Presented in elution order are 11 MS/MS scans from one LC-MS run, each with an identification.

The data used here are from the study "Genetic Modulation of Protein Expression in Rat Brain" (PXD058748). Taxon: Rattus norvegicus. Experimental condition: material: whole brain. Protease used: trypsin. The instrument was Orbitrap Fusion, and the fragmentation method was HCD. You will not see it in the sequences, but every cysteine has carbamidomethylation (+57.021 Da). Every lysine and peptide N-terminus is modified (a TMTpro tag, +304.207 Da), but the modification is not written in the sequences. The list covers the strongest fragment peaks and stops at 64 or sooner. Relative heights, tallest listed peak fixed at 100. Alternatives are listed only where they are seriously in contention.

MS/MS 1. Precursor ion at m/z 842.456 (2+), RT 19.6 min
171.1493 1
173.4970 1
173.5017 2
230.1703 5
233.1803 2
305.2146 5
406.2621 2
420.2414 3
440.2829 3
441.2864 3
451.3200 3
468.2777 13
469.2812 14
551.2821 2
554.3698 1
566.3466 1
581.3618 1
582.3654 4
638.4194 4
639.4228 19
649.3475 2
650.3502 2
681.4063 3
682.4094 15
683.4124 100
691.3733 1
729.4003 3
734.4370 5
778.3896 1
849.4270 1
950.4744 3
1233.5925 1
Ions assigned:
451.3200,y1
566.3466,y2
734.4370,y4
406.2621,b1
649.3475,b3
778.3896,b4
849.4270,b5
950.4744,b6
1233.5925,b9
305.2146,cleaved tag
Match: TQDEATPADK
Confidence in the match: 90%
PTMs: only the fixed ones; Formula: C59[13C]14H120N14[15N]4O26; Observed mass: 1682.897 Da

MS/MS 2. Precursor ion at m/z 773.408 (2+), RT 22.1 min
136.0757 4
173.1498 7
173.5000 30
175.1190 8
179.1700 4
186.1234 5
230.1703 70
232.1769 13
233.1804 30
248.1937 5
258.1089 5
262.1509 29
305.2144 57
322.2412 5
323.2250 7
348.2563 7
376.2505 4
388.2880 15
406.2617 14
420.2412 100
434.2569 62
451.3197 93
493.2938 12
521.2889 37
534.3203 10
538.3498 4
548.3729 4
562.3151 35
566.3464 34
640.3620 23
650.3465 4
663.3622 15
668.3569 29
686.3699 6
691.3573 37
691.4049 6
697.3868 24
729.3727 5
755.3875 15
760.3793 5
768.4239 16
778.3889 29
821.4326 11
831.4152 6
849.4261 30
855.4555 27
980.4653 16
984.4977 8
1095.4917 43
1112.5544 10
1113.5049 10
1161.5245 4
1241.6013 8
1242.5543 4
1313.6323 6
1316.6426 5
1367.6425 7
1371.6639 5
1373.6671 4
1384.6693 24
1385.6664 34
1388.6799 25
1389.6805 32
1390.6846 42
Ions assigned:
451.3197,y1
566.3464,y2
697.3868,y3
768.4239,y4
855.4555,y5
984.4977,y6
1112.5544,y7
434.2569,b1
562.3151,b2
691.3573,b3
778.3889,b4
849.4261,b5
980.4653,b6
1095.4917,b7
760.3793,b4-H2O
831.4152,b5-H2O
406.2617,a1
534.3203,a2
663.3622,a3
821.4326,a5
258.1089,internal-QE
305.2144,cleaved tag
Match: EQESAMDK
Confidence in the match: 99%
PTMs: only the fixed ones; Formula: C52[13C]14H110N12[15N]4O23S; Observed mass: 1544.801 Da

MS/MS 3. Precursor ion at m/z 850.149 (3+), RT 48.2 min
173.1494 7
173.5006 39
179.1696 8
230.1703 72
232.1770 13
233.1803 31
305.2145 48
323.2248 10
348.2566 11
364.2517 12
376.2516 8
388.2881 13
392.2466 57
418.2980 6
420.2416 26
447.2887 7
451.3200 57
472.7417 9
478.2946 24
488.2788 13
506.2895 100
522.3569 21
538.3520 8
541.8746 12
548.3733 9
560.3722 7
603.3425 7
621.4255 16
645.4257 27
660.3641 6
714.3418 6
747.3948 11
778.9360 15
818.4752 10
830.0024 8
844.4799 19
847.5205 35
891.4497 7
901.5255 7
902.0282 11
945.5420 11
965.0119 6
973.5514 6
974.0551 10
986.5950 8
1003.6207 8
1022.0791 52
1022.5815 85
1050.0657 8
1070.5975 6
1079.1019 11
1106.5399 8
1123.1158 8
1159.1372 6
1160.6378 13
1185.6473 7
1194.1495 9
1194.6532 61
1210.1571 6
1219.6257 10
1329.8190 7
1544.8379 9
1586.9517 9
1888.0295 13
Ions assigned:
451.3200,y1
522.3569,y2
621.4255,y3
847.5205,y5
1003.6207,y6
1329.8190,y9
1586.9517,y12
901.5255,y15^2+
973.5514,y17^2+
1022.0791,y18^2+
1079.1019,y19^2+
392.2466,b1
506.2895,b2
603.3425,b3
660.3641,b4
747.3948,b5
891.4497,b7
1106.5399,b10
1219.6257,b11
986.5950,y6-NH3
1070.5975,y19-NH3^2+
488.2788,b2-H2O
364.2517,a1
478.2946,a2
844.4799,prec-NH3^3+
305.2145,cleaved tag
902.0282,y15^2+ isotope
974.0551,y17^2+ isotope
1022.5815,y18^2+ isotope
Match: SNPGSGSASGLVQVRPEVAK
Confidence in the match: 99%
PTMs: only the fixed ones; Formula: C97[13C]14H188N28[15N]4O35; Observed mass: 2547.425 Da

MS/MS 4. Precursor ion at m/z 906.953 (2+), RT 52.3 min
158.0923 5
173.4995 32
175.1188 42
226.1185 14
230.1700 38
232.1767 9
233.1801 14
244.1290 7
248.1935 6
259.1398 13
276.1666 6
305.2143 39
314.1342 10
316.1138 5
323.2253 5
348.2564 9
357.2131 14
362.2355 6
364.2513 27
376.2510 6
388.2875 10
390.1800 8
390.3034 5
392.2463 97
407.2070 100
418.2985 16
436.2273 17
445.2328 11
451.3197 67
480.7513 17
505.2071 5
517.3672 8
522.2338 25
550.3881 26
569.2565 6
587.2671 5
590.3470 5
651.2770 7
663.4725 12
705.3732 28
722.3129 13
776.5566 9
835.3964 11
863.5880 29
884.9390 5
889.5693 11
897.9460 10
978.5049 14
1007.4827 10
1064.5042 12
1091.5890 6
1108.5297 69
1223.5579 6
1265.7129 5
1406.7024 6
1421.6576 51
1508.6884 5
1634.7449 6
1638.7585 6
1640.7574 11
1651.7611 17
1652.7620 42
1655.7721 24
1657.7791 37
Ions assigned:
175.1188,y1
276.1666,y2
407.2070,y3
522.2338,y4
651.2770,y5
722.3129,y6
835.3964,y7
1007.4827,y9
1108.5297,y10
1223.5579,y11
1421.6576,y13
392.2463,b1
590.3470,b3
705.3732,b4
978.5049,b7
1091.5890,b8
1406.7024,b11
158.0923,y1-NH3
259.1398,y2-NH3
390.1800,y3-NH3
505.2071,y4-NH3
364.2513,a1
897.9460,prec-H2O^2+
314.1342,internal-PTD
316.1138,internal-AED
357.2131,internal-TALA
587.2671,internal-PTDTTA
305.2143,cleaved tag
Match: SPTDTTALAEDMTR
Confidence in the match: 99%
PTMs: only the fixed ones; Formula: C68[13C]7H126N18[15N]2O29S; Observed mass: 1811.891 Da

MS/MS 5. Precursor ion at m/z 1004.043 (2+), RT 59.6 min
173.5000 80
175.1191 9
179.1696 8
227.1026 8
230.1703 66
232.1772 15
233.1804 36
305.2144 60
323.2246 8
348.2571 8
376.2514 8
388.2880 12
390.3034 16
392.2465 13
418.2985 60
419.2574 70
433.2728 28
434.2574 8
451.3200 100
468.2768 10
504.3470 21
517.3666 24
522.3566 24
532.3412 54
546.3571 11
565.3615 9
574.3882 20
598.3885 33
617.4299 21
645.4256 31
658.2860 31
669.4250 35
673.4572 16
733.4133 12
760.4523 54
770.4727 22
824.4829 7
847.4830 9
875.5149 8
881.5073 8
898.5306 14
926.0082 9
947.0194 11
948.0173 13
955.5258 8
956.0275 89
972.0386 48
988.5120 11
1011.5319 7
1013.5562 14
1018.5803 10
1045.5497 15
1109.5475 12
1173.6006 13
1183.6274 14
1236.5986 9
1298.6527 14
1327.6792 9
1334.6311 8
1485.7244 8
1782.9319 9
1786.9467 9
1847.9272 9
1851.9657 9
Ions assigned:
451.3200,y1
598.3885,y2
669.4250,y3
770.4727,y4
898.5306,y5
1013.5562,y6
419.2574,b1
532.3412,b2
645.4256,b3
760.4523,b4
847.4830,b5
1109.5475,b7
881.5073,y5-NH3
1183.6274,y8-CH4SO
1298.6527,y9-CH4SO
1045.5497,b7-CH4SO
1173.6006,b8-CH4SO
504.3470,a2
617.4299,a3
972.0386,prec-CH4SO^2+
305.2144,cleaved tag
Match: NLIDSM(+15.99)DQTAFK
Confidence in the match: 99%
PTMs: oxidation on M6; Formula: C75[13C]14H145N17[15N]4O28S; Observed mass: 2006.071 Da

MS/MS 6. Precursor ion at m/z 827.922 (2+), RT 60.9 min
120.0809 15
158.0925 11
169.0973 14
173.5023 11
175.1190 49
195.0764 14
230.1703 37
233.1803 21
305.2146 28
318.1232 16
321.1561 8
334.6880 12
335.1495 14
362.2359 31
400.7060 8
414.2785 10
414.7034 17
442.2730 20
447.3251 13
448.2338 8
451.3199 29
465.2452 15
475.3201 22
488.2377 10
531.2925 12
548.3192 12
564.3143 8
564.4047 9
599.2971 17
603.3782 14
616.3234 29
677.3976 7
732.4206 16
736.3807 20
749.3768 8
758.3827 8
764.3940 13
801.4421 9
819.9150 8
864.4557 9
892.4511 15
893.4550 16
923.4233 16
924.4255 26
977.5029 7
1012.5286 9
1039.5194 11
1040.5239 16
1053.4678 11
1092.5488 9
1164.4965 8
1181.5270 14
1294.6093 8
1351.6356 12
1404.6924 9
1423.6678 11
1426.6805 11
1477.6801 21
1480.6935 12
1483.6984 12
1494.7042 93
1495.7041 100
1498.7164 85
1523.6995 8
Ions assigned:
175.1190,y1
335.1495,y2
448.2338,y3
616.3234,y5
923.4233,y7
362.2359,b1
475.3201,b2
603.3782,b3
732.4206,b4
892.4511,b5
1039.5194,b6
158.0925,y1-NH3
318.1232,y2-NH3
599.2971,y5-NH3
447.3251,a2
864.4557,a5
120.0809,imm(F)
305.2146,cleaved tag
893.4550,b5 isotope
Match: GLQECFPAICR
Confidence in the match: 99%
PTMs: only the fixed ones; Formula: C65[13C]7H116N18[15N]2O20S2; Observed mass: 1653.829 Da

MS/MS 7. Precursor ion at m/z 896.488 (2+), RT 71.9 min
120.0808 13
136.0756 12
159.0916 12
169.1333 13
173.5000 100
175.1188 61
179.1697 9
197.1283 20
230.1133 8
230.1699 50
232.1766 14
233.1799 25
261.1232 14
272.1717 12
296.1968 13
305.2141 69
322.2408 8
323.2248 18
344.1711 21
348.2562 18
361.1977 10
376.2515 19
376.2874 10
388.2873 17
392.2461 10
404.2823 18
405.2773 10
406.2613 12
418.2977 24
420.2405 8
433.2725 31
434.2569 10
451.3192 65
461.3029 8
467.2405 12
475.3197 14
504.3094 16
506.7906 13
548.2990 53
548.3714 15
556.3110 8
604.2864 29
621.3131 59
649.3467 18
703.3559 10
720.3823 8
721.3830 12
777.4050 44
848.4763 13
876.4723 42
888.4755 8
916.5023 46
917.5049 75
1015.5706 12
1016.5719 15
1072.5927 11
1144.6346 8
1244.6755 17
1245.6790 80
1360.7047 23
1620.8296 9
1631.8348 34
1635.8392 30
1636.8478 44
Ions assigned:
175.1188,y1
361.1977,y2
621.3131,y4
720.3823,y5
916.5023,y7
1015.5706,y8
1244.6755,y10
433.2725,b1
548.2990,b2
649.3467,b3
777.4050,b4
876.4723,b5
1072.5927,b7
344.1711,y2-NH3
604.2864,y4-NH3
703.3559,y5-NH3
405.2773,a1
848.4763,a5
296.1968,internal-VPV
556.3110,internal-PVVPY
136.0756,imm(Y)
159.0916,imm(W)
305.2141,cleaved tag
Match: QDTQVPVVPYWR
Confidence in the match: 99%
PTMs: only the fixed ones; Formula: C77[13C]7H127N19[15N]2O22; Observed mass: 1790.961 Da

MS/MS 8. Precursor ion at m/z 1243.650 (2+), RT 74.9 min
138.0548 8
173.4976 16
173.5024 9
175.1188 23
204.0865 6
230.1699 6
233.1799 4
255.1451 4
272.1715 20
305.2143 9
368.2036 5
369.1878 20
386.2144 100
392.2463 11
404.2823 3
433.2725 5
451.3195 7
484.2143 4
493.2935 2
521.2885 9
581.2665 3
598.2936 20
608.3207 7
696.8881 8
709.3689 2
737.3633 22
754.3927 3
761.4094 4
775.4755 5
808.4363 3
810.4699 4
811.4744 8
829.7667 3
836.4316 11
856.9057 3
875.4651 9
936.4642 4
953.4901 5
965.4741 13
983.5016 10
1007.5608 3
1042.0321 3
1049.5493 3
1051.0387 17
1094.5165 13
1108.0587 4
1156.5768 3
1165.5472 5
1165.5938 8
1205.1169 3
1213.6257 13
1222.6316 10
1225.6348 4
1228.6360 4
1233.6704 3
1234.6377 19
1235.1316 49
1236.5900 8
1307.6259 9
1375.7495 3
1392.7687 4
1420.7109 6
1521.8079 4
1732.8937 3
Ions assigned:
175.1188,y1
272.1715,y2
386.2144,y3
598.2936,y5
754.3927,y6
953.4901,y8
1392.7687,y13
696.8881,y13^2+
1521.8079,y14
761.4094,y14^2+
875.4651,y16^2+
983.5016,y18^2+
392.2463,b1
521.2885,b2
608.3207,b3
737.3633,b4
836.4316,b5
965.4741,b6
1094.5165,b7
1165.5472,b8
1236.5900,b9
1307.6259,b10
1420.7109,b11
1732.8937,b14
1051.0387,b17^2+
1108.0587,b18^2+
1156.5768,b19^2+
255.1451,y2-NH3
368.2036,y3-H2O
369.1878,y3-NH3
484.2143,y4-NH3
581.2665,y5-NH3
936.4642,y8-NH3
1049.5493,y9-NH3
1233.6704,y11-NH3
1375.7495,y13-NH3
1042.0321,b17-H2O^2+
493.2935,a2
709.3689,a4
808.4363,a5
1234.6377,prec-H2O^2+
1235.1316,prec-NH3^2+
305.2143,cleaved tag
Match: SESEVEEAAAIIAQRPDNPR
Confidence in the match: 90%
PTMs: only the fixed ones; Formula: C98[13C]7H173N29[15N]2O38; Observed mass: 2485.285 Da

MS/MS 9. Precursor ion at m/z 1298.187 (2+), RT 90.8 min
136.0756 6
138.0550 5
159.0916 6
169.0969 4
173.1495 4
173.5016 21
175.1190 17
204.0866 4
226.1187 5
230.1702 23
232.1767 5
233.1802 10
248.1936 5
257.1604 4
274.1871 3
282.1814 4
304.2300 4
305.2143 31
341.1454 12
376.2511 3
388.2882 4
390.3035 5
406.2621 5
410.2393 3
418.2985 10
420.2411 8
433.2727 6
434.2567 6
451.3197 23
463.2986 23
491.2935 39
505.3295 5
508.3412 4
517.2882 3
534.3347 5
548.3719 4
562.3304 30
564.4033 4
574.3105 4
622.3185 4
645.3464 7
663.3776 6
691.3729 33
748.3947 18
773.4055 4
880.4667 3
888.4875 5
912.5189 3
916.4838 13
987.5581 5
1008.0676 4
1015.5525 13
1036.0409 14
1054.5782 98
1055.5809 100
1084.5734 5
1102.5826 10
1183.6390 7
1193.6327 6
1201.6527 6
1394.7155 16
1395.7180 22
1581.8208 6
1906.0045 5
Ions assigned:
175.1190,y1
274.1871,y2
517.2882,y4
574.3105,y5
645.3464,y6
773.4055,y7
1054.5782,y10
1394.7155,y13
491.2935,b1
562.3304,b2
691.3729,b3
748.3947,b4
916.4838,b6
1015.5525,b7
1102.5826,b8
1201.6527,b9
257.1604,y2-NH3
1084.5734,b8-H2O
1183.6390,b9-H2O
463.2986,a1
534.3347,a2
663.3776,a3
888.4875,a6
987.5581,a7
169.0969,internal-PA
226.1187,internal-PQ
282.1814,internal-PAL
341.1454,internal-PQD
410.2393,internal-PALQ
622.3185,internal-PQDPAL
159.0916,imm(W)
305.2143,cleaved tag
1055.5809,y10 isotope
1395.7180,y13 isotope
Match: WAEGPAVSVPQDPALQAGGWVR
Confidence in the match: 99%
PTMs: only the fixed ones; Formula: C112[13C]7H180N30[15N]2O33; Observed mass: 2594.359 Da

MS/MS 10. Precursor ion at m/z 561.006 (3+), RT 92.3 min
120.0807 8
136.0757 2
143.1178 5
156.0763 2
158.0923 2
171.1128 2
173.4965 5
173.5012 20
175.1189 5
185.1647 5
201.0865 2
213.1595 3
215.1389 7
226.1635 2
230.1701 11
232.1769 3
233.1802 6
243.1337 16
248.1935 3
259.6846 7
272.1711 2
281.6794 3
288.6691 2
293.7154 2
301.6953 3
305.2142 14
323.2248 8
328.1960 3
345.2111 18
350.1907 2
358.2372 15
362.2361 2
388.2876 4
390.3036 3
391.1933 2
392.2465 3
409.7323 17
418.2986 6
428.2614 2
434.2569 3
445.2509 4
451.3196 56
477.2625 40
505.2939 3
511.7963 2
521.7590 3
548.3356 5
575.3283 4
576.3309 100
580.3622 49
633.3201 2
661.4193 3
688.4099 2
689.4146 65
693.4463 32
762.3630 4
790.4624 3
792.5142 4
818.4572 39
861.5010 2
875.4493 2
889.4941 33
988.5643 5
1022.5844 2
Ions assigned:
451.3196,y1
226.1635,y1^2+
580.3622,y2
693.4463,y3
792.5142,y4
362.2361,b1
477.2625,b2
576.3309,b3
689.4146,b4
818.4572,b5
889.4941,b6
988.5643,b7
281.6794,y2-H2O^2+
548.3356,a3
661.4193,a4
790.4624,a5
861.5010,a6
143.1178,internal-AV-CO
171.1128,internal-AV
185.1647,internal-VL-CO
201.0865,internal-EA
213.1595,internal-VL
215.1389,internal-LE-CO
243.1337,internal-LE
305.2142,cleaved tag
Match: GDVLEAVLEK
Confidence in the match: 99%
PTMs: only the fixed ones; Formula: C63[13C]14H131N13[15N]4O23; Observed mass: 1679.996 Da

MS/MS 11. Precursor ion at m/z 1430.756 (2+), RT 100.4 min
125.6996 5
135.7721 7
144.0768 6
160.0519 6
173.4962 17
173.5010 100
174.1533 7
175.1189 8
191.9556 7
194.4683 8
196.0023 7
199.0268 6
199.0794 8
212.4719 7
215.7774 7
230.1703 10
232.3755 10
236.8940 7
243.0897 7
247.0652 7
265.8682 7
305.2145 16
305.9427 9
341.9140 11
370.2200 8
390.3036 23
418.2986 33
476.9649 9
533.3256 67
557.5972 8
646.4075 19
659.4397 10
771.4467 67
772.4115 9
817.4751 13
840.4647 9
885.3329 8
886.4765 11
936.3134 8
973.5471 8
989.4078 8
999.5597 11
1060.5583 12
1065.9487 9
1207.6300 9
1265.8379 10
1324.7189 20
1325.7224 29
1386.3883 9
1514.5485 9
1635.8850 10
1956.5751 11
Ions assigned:
175.1189,y1
771.4467,y6
886.4765,y7
999.5597,y8
1324.7189,y11
418.2986,b1
533.3256,b2
646.4075,b3
817.4751,b5
1060.5583,b7
1207.6300,b8
390.3036,a1
305.2145,cleaved tag
1325.7224,y11 isotope
Match: LDLGNNEFSELPEVLDQIQNLR
Confidence in the match: 99%
PTMs: only the fixed ones; Formula: C119[13C]7H203N31[15N]2O42; Observed mass: 2859.497 Da